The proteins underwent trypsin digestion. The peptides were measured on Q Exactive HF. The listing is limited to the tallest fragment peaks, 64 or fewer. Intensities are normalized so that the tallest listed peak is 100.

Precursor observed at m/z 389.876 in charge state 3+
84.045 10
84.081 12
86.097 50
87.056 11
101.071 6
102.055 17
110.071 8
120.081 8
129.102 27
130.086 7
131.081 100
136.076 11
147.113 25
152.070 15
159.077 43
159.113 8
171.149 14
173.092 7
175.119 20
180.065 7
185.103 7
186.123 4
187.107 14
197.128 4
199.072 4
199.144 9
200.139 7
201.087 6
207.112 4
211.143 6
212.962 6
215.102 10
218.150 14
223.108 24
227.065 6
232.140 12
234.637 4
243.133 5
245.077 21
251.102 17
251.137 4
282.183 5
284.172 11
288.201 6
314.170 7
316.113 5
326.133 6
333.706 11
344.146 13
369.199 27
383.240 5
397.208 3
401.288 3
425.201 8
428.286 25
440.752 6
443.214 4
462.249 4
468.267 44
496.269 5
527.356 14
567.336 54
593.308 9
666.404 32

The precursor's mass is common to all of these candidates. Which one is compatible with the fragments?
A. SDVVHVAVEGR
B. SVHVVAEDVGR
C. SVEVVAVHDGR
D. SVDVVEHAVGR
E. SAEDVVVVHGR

Result: E, SAEDVVVVHGR. The b and y ions that match come to 2 for A, 3 for B, 3 for C, 3 for D and 13 for E.

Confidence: 0.99
What each peak is: {"84.05": "immonium E-18", "102.06": "immonium E", "110.07": "immonium H", "131.08": "a2", "159.08": "b2", "171.15": "VV-28 internal", "173.09": "AE-28 internal", "175.12": "y1", "185.10": "y3^2", "187.11": "DV-28 internal", "199.14": "VV internal", "201.09": "AE internal", "215.10": "DV internal", "227.07": "ED-18 internal", "232.14": "y2", "234.64": "y4^2", "245.08": "ED internal", "284.17": "y5^2", "314.17": "DVV internal", "316.11": "AED internal", "326.13": "EDV-18 internal", "333.71": "y6^2", "344.15": "EDV internal", "369.20": "y3", "383.24": "y7^2", "440.75": "y8^2", "443.21": "EDVV internal", "468.27": "y4", "496.27": "y9-18^2", "567.34": "y5", "666.40": "y6"}